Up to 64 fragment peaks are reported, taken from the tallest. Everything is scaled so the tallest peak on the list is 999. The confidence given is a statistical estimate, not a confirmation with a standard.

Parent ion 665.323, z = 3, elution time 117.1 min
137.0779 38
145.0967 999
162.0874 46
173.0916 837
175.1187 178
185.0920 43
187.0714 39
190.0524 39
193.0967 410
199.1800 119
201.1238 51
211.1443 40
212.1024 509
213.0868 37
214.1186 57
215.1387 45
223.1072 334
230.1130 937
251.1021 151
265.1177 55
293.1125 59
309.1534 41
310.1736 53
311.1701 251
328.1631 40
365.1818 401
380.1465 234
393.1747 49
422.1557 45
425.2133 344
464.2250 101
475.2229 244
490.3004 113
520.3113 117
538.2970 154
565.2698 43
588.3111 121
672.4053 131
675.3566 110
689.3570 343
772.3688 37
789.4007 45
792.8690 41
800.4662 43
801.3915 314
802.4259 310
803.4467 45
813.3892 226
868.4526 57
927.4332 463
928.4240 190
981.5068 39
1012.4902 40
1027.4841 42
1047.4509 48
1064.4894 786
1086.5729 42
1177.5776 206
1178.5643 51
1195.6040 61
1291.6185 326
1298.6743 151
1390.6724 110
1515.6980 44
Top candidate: TAGYPNVNIHNFTTSW[Oxidation]R
Est. probability: 75%
Next best: none of these - 25%
Observed mass: 1992.947 Da
Fragment annotation: 145.0967 [a2], 173.0916 [b2], 175.1187 [y1], 212.1024 [b3-H2O], 214.1186 [internal NV], 230.1130 [b3], 311.1701 [internal PNV], 328.1631 [internal NVN], 365.1818 [a4], 393.1747 [b4], 425.2133 [internal PNVN], 464.2250 [y3], 538.2970 [internal PNVNI], 565.2698 [y4], 675.3566 [internal PNVNIH], 792.8690 [y13-NH3^2+], 801.3915 [y13^2+], 813.3892 [y6], 927.4332 [y7], 1047.4509 [y8-NH3], 1064.4894 [y8], 1177.5776 [y9], 1291.6185 [y10], 1390.6724 [y11]

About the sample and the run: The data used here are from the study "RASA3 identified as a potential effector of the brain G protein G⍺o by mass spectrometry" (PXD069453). The biological material was derived from Mus musculus. Sample conditions: material: whole brain lysate immunoprecipitate; treatment: control IgG IP; extract: gel plug in-gel tryptic digest. The enzyme used for digestion was trypsin. The measurements used Q Exactive Plus as the mass spectrometer and HCD for fragmentation.